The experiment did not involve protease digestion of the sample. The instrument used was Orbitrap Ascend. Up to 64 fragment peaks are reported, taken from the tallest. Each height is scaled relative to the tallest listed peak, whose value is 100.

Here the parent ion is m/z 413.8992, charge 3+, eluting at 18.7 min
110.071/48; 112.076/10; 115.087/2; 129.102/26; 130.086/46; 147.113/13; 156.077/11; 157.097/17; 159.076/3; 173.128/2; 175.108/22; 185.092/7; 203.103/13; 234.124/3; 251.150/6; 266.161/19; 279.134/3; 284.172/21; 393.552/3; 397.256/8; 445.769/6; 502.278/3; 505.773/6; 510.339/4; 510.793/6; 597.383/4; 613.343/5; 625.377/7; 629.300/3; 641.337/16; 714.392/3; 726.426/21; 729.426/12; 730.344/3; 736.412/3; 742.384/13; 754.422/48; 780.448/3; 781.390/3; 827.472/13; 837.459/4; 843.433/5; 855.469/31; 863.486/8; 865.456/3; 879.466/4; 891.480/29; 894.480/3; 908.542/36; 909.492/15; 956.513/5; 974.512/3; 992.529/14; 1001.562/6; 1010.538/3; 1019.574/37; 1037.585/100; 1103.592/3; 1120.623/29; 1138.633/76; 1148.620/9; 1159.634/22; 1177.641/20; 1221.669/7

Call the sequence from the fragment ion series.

The precursor's neutral mass is 1238.676 Da, given m/z 413.8992 and charge 3+.

Take water plus a proton (19.018) as the start and read the y series from the C-terminus:
y1 147.113: +128.095 = K
y2 284.172: +137.059 = H
y3 397.256: +113.084 = L/I
y4 510.339: +113.083 = L/I
y 908.542: +398.203 = a stretch that the mass alone does not identify
y 1037.585: +129.043 = E
y 1138.633: +101.048 = T
Between the last y ion and the whole peptide (MH+): 101.05 = T

b ladder as read from the N-terminus, with a proton (1.007) as the base:
b2 203.103: +202.096 = maybe A + M, or C + V, or T + T; order not shown
b 730.344: +527.241 = a stretch that the mass alone does not identify
b 843.433: +113.089 = L/I
b 956.513: +113.080 = L/I
What remains between the final b ion and the whole peptide (MH+, less water)? 265.16 = maybe H + K; order not shown

Sequence with mass gaps: TTE[398.203]LLHK. L stands for leucine or isoleucine, which have the same mass.

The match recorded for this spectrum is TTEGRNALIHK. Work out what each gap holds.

Gap 398.203 -> GRNA (398.203)
Total: 1238.673 Da calculated, 1238.676 Da from the precursor.

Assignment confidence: 99%
Ion assignments: y9+ (1037.585), y10+ (1138.633), immonium H (110.071), y1-NH3+ (130.086), y9-H2O+ (1019.574), y8+ (908.542), y10-H2O+ (1120.623), y1-H2O+ (129.102), a2+ (175.108), y2+ (284.172), y2-H2O+ (266.161), b2+ (203.103), y1+ (147.113), y3+ (397.256), b2-H2O+ (185.092), IH internal (251.150), b8+ (843.433), b9+ (956.513), y4+ (510.339), b7+ (730.344)